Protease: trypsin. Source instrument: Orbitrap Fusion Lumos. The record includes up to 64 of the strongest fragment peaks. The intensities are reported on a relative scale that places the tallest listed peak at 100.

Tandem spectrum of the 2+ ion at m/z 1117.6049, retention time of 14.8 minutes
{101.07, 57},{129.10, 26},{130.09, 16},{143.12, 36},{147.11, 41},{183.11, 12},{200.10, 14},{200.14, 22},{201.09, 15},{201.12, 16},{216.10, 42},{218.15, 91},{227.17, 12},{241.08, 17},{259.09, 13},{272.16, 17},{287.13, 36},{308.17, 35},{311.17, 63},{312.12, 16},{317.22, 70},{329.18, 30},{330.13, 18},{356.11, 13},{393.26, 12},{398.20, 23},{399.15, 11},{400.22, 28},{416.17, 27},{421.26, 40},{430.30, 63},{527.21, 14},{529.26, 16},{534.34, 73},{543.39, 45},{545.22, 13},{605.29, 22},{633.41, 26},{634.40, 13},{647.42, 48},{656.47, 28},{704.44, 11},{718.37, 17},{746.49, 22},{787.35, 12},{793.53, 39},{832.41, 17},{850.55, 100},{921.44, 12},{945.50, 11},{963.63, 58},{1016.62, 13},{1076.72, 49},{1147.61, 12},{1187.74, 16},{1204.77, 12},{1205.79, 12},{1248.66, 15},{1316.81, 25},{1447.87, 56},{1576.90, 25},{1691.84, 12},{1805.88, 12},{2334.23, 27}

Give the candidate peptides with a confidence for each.
ISQAEEEDQQLLGHLLLVAK (99%)

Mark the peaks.
- 101.07: immonium Q
- 129.10: y1-H2O
- 130.09: y1-NH3
- 147.11: y1
- 183.11: b2-H2O
- 200.10: internal QA
- 200.14: y2-H2O
- 201.09: internal AE
- 201.12: b2
- 216.10: internal SQ
- 218.15: y2
- 227.17: internal LL
- 241.08: internal EE-H2O
- 259.09: internal EE
- 287.13: internal SQA
- 308.17: internal LGH
- 311.17: b3-H2O
- 312.12: internal AEE-H2O
- 317.22: y3
- 329.18: b3
- 330.13: internal AEE
- 400.22: b4
- 421.26: internal LLGH
- 430.30: y4
- 529.26: b5
- 543.39: y5
- 656.47: y6
- 787.35: b7
- 793.53: y7
- 850.55: y8
- 963.63: y9
- 1076.72: y10
- 1204.77: y11
- 1447.87: y13
- 1576.90: y14

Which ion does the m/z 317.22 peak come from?
Identity of m/z 317.22: y3 - the last 3 residues (VAK), charge 1+.

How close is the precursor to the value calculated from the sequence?
The calculated value is m/z 1117.6050, and the resulting error is -0.1 ppm.